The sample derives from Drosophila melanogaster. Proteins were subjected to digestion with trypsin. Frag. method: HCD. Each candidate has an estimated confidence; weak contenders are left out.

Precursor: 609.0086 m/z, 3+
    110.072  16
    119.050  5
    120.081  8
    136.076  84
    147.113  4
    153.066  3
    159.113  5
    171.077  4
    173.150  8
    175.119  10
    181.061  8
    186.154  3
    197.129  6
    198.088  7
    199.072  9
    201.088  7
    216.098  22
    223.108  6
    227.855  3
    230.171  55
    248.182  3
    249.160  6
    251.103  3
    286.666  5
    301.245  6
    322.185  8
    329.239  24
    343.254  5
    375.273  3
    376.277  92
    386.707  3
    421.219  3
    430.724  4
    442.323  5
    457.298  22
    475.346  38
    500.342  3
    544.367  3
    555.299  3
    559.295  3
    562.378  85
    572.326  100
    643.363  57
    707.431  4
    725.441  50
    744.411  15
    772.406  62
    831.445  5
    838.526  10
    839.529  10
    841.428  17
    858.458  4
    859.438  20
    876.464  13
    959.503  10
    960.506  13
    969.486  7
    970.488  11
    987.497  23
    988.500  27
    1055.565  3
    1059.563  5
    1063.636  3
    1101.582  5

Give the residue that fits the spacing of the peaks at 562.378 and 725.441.
Here the gap is 163.063, a match for tyrosine (Y) with its residue mass of 163.063.

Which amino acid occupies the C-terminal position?
Lysine, K.

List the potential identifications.
(tmt)-VQDAESQLYSVK(tmt)
Confidence: high
Lower-ranked matches: none

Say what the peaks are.
136.08  Y immonium
198.09  int. SQ-H2O
201.09  int. AE
216.10  int. SQ
223.11  int. YS-CO
230.17  cleaved tag
251.10  int. YS
301.25  a_1
329.24  b_1
376.28  y_1
457.30  b_2
475.35  y_2
544.37  y_3-H2O
555.30  b_3-NH3
562.38  y_3
572.33  b_3
643.36  b_4
707.43  y_4-H2O
725.44  y_4
744.41  a_5
772.41  b_5
831.45  a_6
838.53  y_5
839.53  y_5 M+1
841.43  b_6-H2O
859.44  b_6
959.50  a_7
969.49  b_7-H2O
987.50  b_7
988.50  b_7 M+1